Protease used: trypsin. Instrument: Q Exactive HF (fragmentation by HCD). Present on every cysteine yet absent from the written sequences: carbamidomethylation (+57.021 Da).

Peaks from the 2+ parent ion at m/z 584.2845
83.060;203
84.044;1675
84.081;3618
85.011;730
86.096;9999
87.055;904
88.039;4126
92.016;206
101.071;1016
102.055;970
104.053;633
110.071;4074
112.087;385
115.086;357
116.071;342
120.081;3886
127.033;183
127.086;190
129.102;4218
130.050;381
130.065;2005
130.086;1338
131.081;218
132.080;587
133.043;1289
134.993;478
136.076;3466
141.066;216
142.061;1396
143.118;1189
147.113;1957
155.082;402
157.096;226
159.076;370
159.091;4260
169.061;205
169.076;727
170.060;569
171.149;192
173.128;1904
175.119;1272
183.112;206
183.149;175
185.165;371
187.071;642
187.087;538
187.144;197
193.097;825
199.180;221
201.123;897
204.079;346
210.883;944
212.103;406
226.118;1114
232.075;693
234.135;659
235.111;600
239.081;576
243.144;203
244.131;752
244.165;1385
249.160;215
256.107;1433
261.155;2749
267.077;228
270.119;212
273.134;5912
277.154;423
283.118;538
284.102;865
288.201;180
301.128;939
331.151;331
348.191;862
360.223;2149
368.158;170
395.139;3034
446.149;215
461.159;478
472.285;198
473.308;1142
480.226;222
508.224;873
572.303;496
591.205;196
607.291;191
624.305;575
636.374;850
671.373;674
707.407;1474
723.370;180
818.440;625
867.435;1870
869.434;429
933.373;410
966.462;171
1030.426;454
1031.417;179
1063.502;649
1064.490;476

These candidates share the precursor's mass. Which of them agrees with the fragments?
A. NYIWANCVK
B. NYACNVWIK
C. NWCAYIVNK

Choice C, NWCAYIVNK. For the b and y ions, the match counts are 1 for A, 1 for B and 9 for C.

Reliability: near certain, 99%
Fragment ions:
84.081	immonium K-17
86.096	immonium L/I
87.055	a1
129.102	y1-18
130.086	y1-17
133.043	immonium C(cam)
136.076	immonium Y
147.113	y1
159.091	immonium W
243.144	y2-18
244.131	y2-17
261.155	y2
273.134	a2
283.118	b2-18
284.102	b2-17
301.128	b2
348.191	int. AYI
360.223	y3
395.139	int. CAY
461.159	b3
473.308	y4
508.224	int. CAYI
636.374	y5
707.407	y6
867.435	y7